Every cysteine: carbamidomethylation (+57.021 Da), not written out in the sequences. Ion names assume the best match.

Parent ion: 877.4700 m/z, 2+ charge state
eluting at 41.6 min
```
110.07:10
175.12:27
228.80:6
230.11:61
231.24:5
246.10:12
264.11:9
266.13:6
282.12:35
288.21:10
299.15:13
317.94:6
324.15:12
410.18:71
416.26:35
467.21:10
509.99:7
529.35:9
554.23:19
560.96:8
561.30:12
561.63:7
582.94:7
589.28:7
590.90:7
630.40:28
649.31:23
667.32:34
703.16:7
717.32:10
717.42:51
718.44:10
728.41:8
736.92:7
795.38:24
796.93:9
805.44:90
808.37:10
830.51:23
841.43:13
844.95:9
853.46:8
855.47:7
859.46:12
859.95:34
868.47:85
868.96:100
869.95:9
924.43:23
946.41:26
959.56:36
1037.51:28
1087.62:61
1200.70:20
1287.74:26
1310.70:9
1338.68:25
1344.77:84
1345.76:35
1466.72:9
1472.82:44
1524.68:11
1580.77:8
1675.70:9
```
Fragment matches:
175.12,y1
288.21,y2
416.26,y3
529.35,y4
630.40,y5
717.42,y6
830.51,y7
959.56,y8
1087.62,y9
1200.70,y10
1287.74,y11
1344.77,y12
1472.82,y13
736.92,y13++
805.44,y14++
282.12,b3
410.18,b4
467.21,b5
554.23,b6
667.32,b7
795.38,b8
924.43,b9
1037.51,b10
1338.68,b13
1466.72,b14
728.41,y13-NH3++
796.93,y14-NH3++
264.11,b3-H2O
649.31,b7-H2O
868.47,p-H2O++
868.96,p-NH3++
266.13,internal-HQ
110.07,imm. H
Ranked matches: {"GSHQGSIQELSTIQIR": 0.99}
Formula: C73H124N24O26; Precursor error: +7.7 ppm; Cleavages seen: 14 of 15; Protein: A-type voltage-gated potassium channel KCND2 (KCND2, Q9NZV8); Residues: 547-562; Species: Homo sapiens

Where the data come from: The sample derives from Homo sapiens. Spectra were acquired by HCD fragmentation.